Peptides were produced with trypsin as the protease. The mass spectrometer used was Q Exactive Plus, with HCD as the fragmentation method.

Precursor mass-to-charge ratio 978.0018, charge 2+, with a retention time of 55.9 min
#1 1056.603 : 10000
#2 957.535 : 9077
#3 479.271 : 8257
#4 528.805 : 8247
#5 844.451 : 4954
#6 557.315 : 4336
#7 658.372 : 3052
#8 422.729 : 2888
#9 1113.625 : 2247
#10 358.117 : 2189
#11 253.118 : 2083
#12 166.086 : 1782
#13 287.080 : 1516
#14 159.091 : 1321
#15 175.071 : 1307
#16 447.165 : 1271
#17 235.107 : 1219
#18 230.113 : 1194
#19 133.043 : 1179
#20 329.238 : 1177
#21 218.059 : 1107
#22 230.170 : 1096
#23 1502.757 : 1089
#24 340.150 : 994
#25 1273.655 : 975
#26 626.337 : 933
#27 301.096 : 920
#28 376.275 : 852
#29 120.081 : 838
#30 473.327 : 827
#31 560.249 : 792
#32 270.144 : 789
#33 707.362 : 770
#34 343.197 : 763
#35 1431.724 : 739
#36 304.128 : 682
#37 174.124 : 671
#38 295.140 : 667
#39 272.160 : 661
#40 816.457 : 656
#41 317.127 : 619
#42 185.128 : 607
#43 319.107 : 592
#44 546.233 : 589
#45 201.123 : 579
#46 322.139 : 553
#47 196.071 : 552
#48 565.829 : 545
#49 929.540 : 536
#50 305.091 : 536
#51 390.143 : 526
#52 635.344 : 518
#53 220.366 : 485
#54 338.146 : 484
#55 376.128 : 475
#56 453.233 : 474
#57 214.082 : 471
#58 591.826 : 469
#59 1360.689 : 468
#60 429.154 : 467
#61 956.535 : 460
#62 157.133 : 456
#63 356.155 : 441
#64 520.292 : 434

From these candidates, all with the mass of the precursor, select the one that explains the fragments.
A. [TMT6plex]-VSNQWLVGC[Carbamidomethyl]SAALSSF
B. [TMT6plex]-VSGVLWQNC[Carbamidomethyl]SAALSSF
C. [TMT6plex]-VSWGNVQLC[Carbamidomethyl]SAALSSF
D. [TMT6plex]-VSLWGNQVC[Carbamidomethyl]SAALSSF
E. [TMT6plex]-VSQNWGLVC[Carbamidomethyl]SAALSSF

Selected: A, [TMT6plex]-VSNQWLVGC[Carbamidomethyl]SAALSSF. For the b and y ions, the match counts are 14 for A, 10 for B, 10 for C, 10 for D and 12 for E.

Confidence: almost certain
Fragment matches: 120.081: F immonium, 133.043: C(cam) immonium, 157.133: int AL-28, 159.091: W immonium, 166.086: y1, 175.071: int SS, 185.128: int AL, 201.123: int LS, 218.059: int GC[Carbamidomethyl], 230.113: int SAA, 230.170: cleaved tag, 235.107: y2-18, 253.118: y2, 272.160: int ALS, 287.080: int GC[Carbamidomethyl]S-18, 301.096: int C[Carbamidomethyl]SA-18, 305.091: int GC[Carbamidomethyl]S, 317.127: int VGC[Carbamidomethyl], 319.107: int C[Carbamidomethyl]SA, 322.139: y3-18, 329.238: b1, 340.150: y3, 343.197: int SAAL, 376.128: int GC[Carbamidomethyl]SA, 390.143: int C[Carbamidomethyl]SAA, 453.233: y4, 658.372: b4, 816.457: a5, 844.451: b5, 929.540: a6, 957.535: b6, 1056.603: b7, 1113.625: b8, 1273.655: b9, 1360.689: b10, 1431.724: b11, 1502.757: b12